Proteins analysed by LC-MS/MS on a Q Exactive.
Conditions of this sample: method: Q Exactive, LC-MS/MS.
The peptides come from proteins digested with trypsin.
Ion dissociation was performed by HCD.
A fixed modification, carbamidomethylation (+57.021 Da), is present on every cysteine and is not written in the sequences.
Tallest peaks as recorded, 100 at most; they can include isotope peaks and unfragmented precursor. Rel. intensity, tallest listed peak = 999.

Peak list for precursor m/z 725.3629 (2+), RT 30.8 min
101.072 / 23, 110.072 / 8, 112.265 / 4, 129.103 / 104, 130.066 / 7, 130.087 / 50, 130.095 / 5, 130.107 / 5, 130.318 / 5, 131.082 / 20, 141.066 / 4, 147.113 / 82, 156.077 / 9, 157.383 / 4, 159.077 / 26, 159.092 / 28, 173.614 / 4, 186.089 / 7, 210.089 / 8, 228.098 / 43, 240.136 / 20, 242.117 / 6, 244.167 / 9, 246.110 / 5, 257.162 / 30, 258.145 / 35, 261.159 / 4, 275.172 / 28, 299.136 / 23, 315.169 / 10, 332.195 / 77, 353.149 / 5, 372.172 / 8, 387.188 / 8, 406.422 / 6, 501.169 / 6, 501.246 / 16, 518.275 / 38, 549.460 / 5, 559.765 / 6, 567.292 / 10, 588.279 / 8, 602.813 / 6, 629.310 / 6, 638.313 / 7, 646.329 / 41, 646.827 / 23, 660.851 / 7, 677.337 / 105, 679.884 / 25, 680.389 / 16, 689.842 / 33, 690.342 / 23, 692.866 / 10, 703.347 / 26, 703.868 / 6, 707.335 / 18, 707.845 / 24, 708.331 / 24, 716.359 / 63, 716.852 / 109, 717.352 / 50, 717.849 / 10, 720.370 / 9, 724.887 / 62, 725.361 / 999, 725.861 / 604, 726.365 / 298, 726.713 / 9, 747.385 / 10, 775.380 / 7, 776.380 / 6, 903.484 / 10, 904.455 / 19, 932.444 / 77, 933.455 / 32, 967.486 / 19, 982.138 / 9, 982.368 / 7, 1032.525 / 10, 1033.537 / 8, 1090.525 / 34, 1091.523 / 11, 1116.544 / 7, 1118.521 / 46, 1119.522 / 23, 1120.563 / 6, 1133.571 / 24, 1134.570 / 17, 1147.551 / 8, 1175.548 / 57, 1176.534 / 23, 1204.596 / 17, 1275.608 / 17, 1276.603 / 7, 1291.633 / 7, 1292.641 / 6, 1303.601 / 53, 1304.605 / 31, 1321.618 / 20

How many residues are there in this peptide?
13 residues long.

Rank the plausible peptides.
ASSATERTQWGQK, probability 99%

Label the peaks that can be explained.
147.113 = y(1), 275.172 = y(2), 332.195 = y(3), 518.275 = y(4), 646.329 = y(5), 747.385 = y(6), 903.484 = y(7), 1032.525 = y(8), 1133.571 = y(9), 567.292 = y(9)^2+, 1204.596 = y(10), 602.813 = y(10)^2+, 1291.633 = y(11), 689.842 = y(12)^2+, 159.077 = b(2), 246.110 = b(3), 703.347 = b(7), 932.444 = b(9), 1118.521 = b(10), 559.765 = b(10)^2+, 1175.548 = b(11), 588.279 = b(11)^2+, 1303.601 = b(12), 129.103 = y(1)-H2O, 130.087 = y(1)-NH3, 257.162 = y(2)-H2O, 258.145 = y(2)-NH3, 315.169 = y(3)-NH3, 501.246 = y(4)-NH3, 629.310 = y(5)-NH3, 1116.544 = y(9)-NH3, 141.066 = b(2)-H2O, 228.098 = b(3)-H2O, 299.136 = b(4)-H2O, 131.082 = a(2), 904.455 = a(9), 1090.525 = a(10), 1147.551 = a(11), 1275.608 = a(12), 716.359 = parent-H2O^2+, 716.852 = parent-NH3^2+, 725.361 = parent^2+, 186.089 = GQ internal, 101.072 = imm Q, 159.092 = imm W, 690.342 = y(12)^2+ isotope, 717.352 = parent-NH3^2+ isotope, 717.849 = parent-NH3^2+ 2nd isotope, 725.861 = parent^2+ isotope, 726.365 = parent^2+ 2nd isotope, 933.455 = b(9) isotope, 1033.537 = y(8) isotope, 1091.523 = a(10) isotope, 1119.522 = b(10) isotope, 1134.570 = y(9) isotope, 1276.603 = a(12) isotope, 1292.641 = y(11) isotope, 1304.605 = b(12) isotope

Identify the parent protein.
Ladinin-1 (LAD1, O00515), residues 496 to 508.

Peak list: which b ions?
b2, b3, b7, b9, b10, b11 and b12.

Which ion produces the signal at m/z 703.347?
m/z 703.347 is b(7): the first 7 residues (ASSATER), charge 1+.

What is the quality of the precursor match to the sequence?
Error in ppm: +7.2 (calculated m/z 725.3577).